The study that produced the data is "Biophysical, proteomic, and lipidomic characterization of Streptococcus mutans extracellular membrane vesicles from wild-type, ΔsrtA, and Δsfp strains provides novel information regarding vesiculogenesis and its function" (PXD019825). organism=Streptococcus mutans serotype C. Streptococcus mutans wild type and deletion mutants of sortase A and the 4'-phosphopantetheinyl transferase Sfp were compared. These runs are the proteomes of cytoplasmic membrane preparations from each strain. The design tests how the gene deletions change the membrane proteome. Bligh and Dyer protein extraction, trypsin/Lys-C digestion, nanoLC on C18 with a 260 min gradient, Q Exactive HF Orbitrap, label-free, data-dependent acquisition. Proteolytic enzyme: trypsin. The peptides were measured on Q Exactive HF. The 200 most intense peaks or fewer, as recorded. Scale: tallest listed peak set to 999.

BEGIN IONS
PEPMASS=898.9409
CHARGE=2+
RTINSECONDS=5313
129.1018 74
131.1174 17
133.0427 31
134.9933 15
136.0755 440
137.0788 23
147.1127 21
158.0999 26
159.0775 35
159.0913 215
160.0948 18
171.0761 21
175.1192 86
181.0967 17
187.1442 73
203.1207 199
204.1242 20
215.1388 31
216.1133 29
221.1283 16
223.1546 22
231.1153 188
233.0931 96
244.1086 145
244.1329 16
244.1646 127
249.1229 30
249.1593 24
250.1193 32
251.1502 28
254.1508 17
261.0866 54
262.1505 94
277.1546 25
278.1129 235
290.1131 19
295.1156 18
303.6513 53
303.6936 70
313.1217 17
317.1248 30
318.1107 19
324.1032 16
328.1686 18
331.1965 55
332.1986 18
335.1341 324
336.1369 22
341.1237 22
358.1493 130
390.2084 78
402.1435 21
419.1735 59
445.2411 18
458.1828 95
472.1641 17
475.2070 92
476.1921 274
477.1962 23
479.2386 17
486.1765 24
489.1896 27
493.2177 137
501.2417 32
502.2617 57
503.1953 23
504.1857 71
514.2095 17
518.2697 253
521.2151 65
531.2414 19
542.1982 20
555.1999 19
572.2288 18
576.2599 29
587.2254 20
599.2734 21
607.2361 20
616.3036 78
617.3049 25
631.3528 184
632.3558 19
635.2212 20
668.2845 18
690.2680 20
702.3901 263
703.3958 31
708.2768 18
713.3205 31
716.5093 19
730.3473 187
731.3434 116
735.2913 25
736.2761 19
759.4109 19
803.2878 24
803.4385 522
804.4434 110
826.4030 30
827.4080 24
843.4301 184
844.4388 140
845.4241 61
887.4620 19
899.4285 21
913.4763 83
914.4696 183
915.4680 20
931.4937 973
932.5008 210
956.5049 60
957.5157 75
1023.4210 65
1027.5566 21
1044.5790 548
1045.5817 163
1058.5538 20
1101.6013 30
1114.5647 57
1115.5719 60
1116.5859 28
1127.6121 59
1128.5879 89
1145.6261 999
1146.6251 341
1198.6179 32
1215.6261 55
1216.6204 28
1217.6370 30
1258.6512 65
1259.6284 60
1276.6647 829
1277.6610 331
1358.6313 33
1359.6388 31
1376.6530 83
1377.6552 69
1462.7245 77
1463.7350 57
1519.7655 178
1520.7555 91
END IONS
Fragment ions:
- 175.1192: y1
- 262.1505: y2
- 390.2084: y3
- 518.2697: y4
- 631.3528: y5
- 702.3901: y6
- 803.4385: y7
- 931.4937: y8
- 1044.5790: y9
- 1145.6261: y10
- 1276.6647: y11
- 1519.7655: y13
- 278.1129: b2
- 335.1341: b3
- 521.2151: b4
- 501.2417: y4-NH3
- 913.4763: y8-H2O
- 914.4696: y8-NH3
- 1027.5566: y9-NH3
- 1127.6121: y10-H2O
- 1128.5879: y10-NH3
- 1258.6512: y11-H2O
- 1259.6284: y11-NH3
- 261.0866: b2-NH3
- 317.1248: b3-H2O
- 318.1107: b3-NH3
- 504.1857: b4-NH3
- 635.2212: b5-NH3
- 735.2913: b6-H2O
- 736.2761: b6-NH3
- 250.1193: a2
- 493.2177: a4
- 187.1442: TI-CO internal
- 215.1388: TI internal
- 216.1133: GW-CO internal
- 233.0931: MT internal
- 244.1086: GW internal
- 358.1493: NGW internal
- 419.1735: WMT internal
- 476.1921: GWMT internal
- 489.1896: NGWM internal
- 136.0755: imm Y
- 159.0913: imm W
- 137.0788: imm Y 13C
- 160.0948: imm W 13C
- 336.1369: b3 13C
- 477.1962: GWMT internal 13C
- 632.3558: y5 13C
- 703.3958: y6 13C
- 804.4434: y7 13C
- 915.4680: y8-NH3 13C
- 932.5008: y8 13C
- 1045.5817: y9 13C
- 1146.6251: y10 13C
- 1277.6610: y11 13C
Putative peptide: YNGWMTIQTAIQQSR
Assignment confidence: very high, 99%
Close rivals: none found
Elemental formula: C78H121N23O24S | Theoretical neutral mass: 1795.8676 Da | Mass error: -0.2 ppm | Intensity explained: 71% | Cleavages seen: 13 of 14 | Organism: Streptococcus mutans | Stretches of unproven order: Y1-N2